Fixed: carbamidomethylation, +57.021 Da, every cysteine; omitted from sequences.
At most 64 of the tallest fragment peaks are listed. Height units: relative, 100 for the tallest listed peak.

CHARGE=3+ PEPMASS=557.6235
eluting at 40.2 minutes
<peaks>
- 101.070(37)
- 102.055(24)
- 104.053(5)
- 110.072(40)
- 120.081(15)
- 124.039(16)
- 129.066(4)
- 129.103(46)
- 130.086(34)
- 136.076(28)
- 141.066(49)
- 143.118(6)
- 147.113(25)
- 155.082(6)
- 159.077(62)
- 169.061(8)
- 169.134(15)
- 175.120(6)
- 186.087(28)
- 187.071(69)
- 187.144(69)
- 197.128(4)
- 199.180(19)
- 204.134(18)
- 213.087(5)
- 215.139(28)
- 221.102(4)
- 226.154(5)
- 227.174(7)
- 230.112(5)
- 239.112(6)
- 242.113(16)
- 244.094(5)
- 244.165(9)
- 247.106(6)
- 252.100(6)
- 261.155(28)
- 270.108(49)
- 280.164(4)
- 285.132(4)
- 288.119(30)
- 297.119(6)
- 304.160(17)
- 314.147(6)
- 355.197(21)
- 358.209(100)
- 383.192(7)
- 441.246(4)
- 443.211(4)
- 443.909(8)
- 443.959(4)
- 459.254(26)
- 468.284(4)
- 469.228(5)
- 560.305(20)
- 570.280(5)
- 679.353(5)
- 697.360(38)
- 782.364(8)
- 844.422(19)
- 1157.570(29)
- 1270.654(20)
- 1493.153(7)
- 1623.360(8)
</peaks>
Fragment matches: 147.113 -> y1 +K | 204.134 -> y2 +G | 261.155 -> y3 +G | 358.209 -> y4 +P | 459.254 -> y5 +T | 560.305 -> y6 +T | 697.360 -> y7 +H | 1157.570 -> y11 | 1270.654 -> y12 +L | 187.071 -> b2 +GE | 288.119 -> b3 +T | 129.103 -> y1-H2O | 130.086 -> y1-NH3 | 441.246 -> y5-H2O | 679.353 -> y7-H2O | 570.280 -> y11-H2O²⁺ | 169.061 -> b2-H2O | 270.108 -> b3-H2O | 383.192 -> b4-H2O | 159.077 -> a2 | 155.082 -> PG internal | 186.087 -> GQ internal | 187.144 -> TL-CO internal | 197.128 -> TL-H2O internal | 199.180 -> LL-CO internal | 215.139 -> TL internal | 221.102 -> HT-H2O internal | 227.174 -> LL internal | 239.112 -> HT internal | 285.132 -> FH internal | 314.147 -> GQQ internal | 101.070 -> Imm-Q | 102.055 -> Imm-E | 110.072 -> Imm-H | 120.081 -> Imm-F
What it could be:
1) GETLLGQQFHTTPGGK (confidence 99%)
Modifications: none
Molecular formula: C73H115N21O24
Calculated mass: 1669.8424 Da
Share of listed intensity explained: 75%
Bonds covered: 11 of 15
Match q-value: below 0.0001
Protein: Ribokinase (rbsK, A0A0B7GQJ8)
Position in protein: 26-41
Precursor neutral mass: 1669.849 Da
Order not shown by the fragments: G1-E2, G6-F9

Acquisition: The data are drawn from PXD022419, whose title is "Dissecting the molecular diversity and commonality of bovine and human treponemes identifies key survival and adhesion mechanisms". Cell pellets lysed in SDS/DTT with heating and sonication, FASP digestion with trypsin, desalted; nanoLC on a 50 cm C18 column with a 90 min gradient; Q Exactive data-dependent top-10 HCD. Sample details: material: cell pellet. Proteolytic enzyme: trypsin. The spectra were recorded on Q Exactive.